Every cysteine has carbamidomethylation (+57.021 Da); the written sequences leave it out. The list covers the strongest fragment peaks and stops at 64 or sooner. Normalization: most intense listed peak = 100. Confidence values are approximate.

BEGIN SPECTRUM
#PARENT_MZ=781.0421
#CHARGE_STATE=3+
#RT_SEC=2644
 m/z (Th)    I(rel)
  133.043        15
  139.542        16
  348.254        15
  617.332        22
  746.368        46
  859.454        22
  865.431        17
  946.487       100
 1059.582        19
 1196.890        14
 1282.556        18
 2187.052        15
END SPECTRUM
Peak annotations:
| m/z | ion |
|---|---|
| 133.04 | immonium C(cam) |
| 617.33 | y5 |
| 746.37 | y6 |
| 859.45 | y7 |
| 865.43 | b7 |
| 946.49 | y8 |
| 1059.58 | y9 |
| 1282.56 | b10 |
Putative IDs:
- KLSNMYQEQCISLEEELAR (90%)
Mods: only the fixed ones
Mass error: -1.9 ppm
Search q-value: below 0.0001
Organism: Homo sapiens
Order not fixed by the main ion series: K1-Q7, E8-C10, E15-R19

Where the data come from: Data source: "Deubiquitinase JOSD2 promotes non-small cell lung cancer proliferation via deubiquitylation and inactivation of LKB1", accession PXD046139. Organism: Homo sapiens. Sample conditions: material: cell lysate affinity pull-down. The peptides come from proteins digested with trypsin. Mass spectrometer: Q Exactive Plus. Fragmentation method: HCD.